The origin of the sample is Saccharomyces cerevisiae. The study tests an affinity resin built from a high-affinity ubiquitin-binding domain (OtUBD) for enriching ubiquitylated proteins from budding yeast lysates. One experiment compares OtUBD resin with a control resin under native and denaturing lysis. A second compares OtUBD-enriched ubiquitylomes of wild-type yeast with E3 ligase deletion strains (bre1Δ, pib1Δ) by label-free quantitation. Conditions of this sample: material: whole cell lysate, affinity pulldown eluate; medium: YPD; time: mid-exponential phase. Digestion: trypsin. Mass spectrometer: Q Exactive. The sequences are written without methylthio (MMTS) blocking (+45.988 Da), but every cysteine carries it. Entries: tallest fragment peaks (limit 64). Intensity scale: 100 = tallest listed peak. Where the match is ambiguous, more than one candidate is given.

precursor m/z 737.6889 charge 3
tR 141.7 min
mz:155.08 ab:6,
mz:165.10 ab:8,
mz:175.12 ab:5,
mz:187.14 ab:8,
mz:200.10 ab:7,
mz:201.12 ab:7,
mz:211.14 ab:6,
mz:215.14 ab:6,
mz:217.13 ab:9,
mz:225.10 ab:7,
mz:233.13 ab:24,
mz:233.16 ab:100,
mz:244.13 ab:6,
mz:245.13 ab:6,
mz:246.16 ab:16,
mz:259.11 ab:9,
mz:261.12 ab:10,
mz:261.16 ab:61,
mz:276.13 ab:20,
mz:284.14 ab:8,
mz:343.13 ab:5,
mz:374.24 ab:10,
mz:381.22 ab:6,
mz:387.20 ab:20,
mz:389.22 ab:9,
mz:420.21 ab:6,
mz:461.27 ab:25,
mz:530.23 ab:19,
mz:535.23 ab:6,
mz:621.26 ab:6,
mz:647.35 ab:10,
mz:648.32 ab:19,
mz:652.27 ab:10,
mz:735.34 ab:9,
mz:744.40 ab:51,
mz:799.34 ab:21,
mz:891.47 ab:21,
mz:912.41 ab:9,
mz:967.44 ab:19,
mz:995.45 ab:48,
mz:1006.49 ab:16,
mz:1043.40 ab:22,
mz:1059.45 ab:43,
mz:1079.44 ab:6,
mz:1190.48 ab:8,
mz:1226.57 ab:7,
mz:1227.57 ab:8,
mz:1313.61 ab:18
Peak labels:
mz,ion
374.24,y3 +LNK
461.27,y4 +S
647.35,y5 +W
744.40,y6 +P
891.47,y7 +F
1006.49,y8 +D
1226.57,y10 +GY
1313.61,y11 +S
261.16,b2 +LF
389.22,b3 +Q
244.13,y2-NH3
967.44,b17-NH3++
233.16,a2
200.10,int(QA)
201.12,int(SL)
225.10,int(SH)
276.13,int(FQ)
284.14,int(PW)
387.20,int(WSL)
1227.57,y10 isotope
Peptide call: LFQAVDSHSGYDFPWSLNK, 99%
Mass error: +0.7 ppm; Share of listed intensity explained: 55%